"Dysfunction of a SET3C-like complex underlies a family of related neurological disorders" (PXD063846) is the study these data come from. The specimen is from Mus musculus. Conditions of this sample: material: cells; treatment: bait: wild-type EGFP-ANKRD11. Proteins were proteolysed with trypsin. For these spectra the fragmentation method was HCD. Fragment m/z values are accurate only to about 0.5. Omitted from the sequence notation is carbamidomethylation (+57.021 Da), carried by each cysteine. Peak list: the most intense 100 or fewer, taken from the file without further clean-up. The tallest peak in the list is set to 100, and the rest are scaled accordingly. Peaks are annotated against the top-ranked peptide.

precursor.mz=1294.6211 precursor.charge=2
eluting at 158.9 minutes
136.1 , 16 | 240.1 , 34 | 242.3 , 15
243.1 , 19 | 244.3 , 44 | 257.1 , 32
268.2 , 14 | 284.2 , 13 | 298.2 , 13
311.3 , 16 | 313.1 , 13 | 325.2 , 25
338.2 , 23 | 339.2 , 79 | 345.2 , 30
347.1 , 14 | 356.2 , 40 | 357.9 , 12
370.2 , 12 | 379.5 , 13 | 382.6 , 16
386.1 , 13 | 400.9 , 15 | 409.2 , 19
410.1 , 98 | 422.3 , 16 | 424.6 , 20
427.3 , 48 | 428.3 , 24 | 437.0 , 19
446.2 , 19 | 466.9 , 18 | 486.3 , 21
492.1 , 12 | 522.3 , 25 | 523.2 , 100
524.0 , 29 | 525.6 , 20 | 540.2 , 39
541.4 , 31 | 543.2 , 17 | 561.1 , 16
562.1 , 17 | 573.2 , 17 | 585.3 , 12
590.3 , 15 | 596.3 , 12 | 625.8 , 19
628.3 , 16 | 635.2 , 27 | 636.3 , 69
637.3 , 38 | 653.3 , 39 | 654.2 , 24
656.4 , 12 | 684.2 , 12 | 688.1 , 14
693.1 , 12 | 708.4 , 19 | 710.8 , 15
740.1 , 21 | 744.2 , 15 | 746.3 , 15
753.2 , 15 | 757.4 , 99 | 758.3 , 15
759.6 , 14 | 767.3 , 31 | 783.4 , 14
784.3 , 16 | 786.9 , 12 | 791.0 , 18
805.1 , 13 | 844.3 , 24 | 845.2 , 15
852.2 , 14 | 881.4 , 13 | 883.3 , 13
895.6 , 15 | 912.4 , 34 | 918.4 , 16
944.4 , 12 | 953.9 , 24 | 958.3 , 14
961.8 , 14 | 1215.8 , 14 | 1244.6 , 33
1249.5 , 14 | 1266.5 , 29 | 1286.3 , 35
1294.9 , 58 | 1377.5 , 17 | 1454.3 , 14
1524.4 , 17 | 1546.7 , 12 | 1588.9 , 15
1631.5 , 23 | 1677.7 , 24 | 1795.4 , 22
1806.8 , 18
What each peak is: 244.3 y2 +PK | 345.2 y3 +T | 446.2 y4 +T | 561.1 y5 +D | 757.4 y7 +PV | 844.3 y8 +S | 1546.7 y15 | 240.1 b2 +(-17.03)-QQ | 339.2 b3 +V | 410.1 b4 +A | 523.2 b5 +L | 636.3 b6 +L | 767.3 b7 +M | 543.2 y5-H2O | 524.0 b5 M+1 | 637.3 b6 M+1 | 758.3 y7 M+1 | 845.2 y8 M+1
Likeliest peptide: (-17.03)-QQVALLMQM(+15.99)TAEESANSPVDTTPK (65%) / (-17.03)-QQVALLM(+15.99)QMTAEESANSPVDTTPK (35%)
The fragments leave the site open.
Protein match: Ankyrin repeat domain-containing protein 11 (Ankrd11, E9Q4F7)
Observed mass: 2587.228 Da